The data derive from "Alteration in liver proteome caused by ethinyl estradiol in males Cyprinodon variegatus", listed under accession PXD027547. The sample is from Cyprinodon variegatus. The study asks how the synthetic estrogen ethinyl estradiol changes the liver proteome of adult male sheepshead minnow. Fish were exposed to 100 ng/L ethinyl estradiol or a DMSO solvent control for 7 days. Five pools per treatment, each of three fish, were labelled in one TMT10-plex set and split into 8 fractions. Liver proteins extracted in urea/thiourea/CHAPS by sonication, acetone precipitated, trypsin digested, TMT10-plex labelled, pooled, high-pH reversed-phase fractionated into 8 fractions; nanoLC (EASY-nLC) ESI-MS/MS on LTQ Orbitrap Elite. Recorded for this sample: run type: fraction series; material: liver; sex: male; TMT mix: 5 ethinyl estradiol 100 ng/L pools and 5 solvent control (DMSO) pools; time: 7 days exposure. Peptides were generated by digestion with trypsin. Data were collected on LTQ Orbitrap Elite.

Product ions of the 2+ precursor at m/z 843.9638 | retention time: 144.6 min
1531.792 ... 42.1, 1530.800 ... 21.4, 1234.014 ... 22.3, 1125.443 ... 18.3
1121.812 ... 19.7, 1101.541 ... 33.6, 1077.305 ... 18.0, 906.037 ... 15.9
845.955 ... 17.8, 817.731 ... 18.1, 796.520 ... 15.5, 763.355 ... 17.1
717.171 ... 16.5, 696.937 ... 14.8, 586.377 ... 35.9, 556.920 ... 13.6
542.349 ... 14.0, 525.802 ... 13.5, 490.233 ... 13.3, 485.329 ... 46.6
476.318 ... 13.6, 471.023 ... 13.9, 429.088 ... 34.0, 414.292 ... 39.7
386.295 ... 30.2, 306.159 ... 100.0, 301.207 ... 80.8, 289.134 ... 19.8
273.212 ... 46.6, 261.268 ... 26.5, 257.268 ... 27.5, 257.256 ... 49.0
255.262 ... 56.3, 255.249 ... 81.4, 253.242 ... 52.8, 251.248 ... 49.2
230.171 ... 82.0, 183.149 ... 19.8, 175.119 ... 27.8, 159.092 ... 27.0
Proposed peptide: (tmt)-AIATPIQGVWDMR
ID confidence: 0.99
PTMs: a TMT 6/10/11-plex tag on the N-terminus
Intensity explained: 46%
Backbone bonds with an ion: 8 of 12
Organism: Cyprinodon variegatus
Measured neutral mass: 1685.913 Da
Residues whose order the peaks leave open: P5-I6, G8-D11
Interpreted peaks: 306.159: y2; 230.171: tag ion; 301.207: b1; 485.329: b3; 273.212: a1; 414.292: b2; 586.377: b4; 1101.541: y9; 386.295: a2; 175.119: y1; 159.092: immonium W; 289.134: y2-NH3; 763.355: y6; 796.520: b6